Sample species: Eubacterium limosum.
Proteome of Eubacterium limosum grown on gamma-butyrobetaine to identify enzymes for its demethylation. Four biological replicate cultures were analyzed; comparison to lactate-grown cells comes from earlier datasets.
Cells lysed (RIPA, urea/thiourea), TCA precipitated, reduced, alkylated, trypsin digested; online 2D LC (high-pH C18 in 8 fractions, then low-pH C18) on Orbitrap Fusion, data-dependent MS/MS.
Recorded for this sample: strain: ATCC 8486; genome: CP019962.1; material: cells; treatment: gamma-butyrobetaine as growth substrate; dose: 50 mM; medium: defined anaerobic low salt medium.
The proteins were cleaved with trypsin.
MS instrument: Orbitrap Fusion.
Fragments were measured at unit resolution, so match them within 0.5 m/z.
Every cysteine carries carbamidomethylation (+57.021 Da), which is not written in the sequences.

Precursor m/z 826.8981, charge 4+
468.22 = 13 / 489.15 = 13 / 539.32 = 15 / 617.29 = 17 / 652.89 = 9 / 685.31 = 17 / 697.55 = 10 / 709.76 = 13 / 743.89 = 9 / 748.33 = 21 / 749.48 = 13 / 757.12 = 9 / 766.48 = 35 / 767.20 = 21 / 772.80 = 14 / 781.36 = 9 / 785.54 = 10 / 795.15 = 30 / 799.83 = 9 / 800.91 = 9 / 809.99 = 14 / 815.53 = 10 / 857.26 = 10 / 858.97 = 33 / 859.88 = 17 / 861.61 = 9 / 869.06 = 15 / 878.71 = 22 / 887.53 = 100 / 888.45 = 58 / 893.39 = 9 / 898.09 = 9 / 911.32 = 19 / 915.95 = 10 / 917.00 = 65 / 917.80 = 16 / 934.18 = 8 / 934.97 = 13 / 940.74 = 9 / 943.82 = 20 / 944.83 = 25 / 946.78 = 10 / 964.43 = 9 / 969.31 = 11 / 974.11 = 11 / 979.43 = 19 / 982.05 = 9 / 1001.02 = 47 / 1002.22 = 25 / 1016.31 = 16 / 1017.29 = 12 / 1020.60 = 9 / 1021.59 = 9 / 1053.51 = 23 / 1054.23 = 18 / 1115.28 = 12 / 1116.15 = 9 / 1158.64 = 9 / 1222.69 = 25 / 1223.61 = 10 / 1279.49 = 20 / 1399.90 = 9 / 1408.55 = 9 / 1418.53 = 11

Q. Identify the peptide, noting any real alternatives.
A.
- EQLDAGADYLDLNIGPAEKDGEELMQWGVK, probability 99%

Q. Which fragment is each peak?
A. 489.15 -> y4, 617.29 -> y5, 748.33 -> y6, 861.61 -> y7, 858.97 -> y15++, 887.53 -> y16++, 1001.02 -> y18++, 1115.28 -> y20++, 743.89 -> y20+++, 917.00 -> y25+++, 685.31 -> b7, 1418.53 -> b13, 766.48 -> b14++, 795.15 -> b15++, 1222.69 -> b23++, 1408.55 -> b26++, 468.22 -> b4-H2O, 943.82 -> y17++ or b18++, 749.48 -> y6 iso1

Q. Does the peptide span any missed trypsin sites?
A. Missed after K19; count 1.

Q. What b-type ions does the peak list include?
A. b7, b13, b14, b15, b23 and b26.

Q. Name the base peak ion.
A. At m/z 887.53: y16++, corresponding to the last 16 residues (GPAEKDGEELMQWGVK), charge 2+.